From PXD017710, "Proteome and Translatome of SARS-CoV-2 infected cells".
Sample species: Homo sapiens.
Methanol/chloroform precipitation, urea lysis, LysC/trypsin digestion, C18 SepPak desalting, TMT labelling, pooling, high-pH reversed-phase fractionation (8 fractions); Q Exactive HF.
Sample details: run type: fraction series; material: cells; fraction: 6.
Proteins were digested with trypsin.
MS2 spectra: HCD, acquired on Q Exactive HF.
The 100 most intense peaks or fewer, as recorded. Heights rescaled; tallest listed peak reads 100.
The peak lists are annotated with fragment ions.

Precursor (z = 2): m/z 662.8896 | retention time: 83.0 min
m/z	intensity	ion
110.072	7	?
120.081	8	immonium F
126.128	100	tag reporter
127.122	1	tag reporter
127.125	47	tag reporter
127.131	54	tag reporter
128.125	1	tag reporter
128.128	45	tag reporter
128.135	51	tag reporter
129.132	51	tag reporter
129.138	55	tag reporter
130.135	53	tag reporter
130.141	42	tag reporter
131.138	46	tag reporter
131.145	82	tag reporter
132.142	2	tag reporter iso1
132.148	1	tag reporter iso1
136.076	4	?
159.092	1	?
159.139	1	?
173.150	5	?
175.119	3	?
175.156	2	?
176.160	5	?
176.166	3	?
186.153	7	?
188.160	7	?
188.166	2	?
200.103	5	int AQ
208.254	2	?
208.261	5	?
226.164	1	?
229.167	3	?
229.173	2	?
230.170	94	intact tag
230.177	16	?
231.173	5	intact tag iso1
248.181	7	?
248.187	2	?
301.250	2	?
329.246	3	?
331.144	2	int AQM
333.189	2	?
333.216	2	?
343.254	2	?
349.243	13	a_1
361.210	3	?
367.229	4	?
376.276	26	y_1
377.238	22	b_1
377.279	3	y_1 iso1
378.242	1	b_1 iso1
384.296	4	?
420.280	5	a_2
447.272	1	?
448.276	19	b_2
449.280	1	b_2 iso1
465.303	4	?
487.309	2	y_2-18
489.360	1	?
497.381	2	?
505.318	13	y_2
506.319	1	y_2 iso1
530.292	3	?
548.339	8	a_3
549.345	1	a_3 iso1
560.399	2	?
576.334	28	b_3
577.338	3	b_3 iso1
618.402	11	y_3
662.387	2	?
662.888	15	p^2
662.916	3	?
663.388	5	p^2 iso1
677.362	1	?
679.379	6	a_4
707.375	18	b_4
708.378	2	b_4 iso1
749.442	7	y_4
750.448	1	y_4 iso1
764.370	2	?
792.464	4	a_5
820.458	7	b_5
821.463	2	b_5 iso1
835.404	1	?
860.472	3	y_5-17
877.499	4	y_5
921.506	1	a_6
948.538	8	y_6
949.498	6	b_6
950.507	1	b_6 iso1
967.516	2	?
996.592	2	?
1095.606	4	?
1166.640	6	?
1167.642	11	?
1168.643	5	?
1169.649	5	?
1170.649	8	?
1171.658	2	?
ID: [TMT6plex]-FAQMLEK[TMT6plex] [very strong]
PTMs: a TMT 6/10/11-plex tag on the N-terminus and a TMT 6/10/11-plex tag on K7
Formula: C55[13C]8H103N11[15N]2O15S
Precursor mass error: +1.5 ppm
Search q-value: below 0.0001
From protein: Isocitrate dehydrogenase [NADP], mitochondrial (IDH2, P48735)
Location: 394-400